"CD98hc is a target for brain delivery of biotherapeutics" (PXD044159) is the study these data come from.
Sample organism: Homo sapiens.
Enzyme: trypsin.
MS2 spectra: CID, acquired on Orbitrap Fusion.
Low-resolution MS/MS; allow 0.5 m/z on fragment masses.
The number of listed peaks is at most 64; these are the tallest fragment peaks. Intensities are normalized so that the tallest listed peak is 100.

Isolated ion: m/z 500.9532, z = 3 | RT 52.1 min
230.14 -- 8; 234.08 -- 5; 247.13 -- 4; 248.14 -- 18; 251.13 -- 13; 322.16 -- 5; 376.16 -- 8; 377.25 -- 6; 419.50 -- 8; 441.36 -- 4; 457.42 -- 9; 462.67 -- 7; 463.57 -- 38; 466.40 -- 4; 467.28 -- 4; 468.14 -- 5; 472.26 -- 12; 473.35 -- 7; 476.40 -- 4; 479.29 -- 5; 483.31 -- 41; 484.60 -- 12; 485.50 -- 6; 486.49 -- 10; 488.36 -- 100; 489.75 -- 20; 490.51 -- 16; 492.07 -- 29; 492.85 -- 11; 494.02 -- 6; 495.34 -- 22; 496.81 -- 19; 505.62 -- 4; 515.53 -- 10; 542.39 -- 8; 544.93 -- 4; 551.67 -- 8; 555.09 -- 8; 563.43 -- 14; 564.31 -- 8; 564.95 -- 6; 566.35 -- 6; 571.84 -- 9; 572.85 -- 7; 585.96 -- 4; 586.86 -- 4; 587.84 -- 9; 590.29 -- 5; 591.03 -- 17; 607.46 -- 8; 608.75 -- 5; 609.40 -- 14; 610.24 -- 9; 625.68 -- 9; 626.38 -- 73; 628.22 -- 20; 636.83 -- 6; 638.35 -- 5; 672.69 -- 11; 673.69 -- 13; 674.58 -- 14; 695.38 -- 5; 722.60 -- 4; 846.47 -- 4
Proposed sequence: IHAAVTWIHPVTR
Certainty: 99%
Elemental formula: C70H109N21O16 | Precursor error: +1.1 ppm | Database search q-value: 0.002 | Protein match: Mitogen-activated protein kinase kinase kinase kinase 2 (MAP4K2, Q12851) | Location: 485-497 | Species: Homo sapiens | Neutral mass: 1499.838 Da | Order not shown by the fragments: A4-I8, P10-R13
Assignments:
* 251.13 = b2+
* 322.16 = b3+
* 463.57 = y12+++
* 472.26 = y4+
* 515.53 = b9++
* 590.29 = y10++
* 609.40 = y5+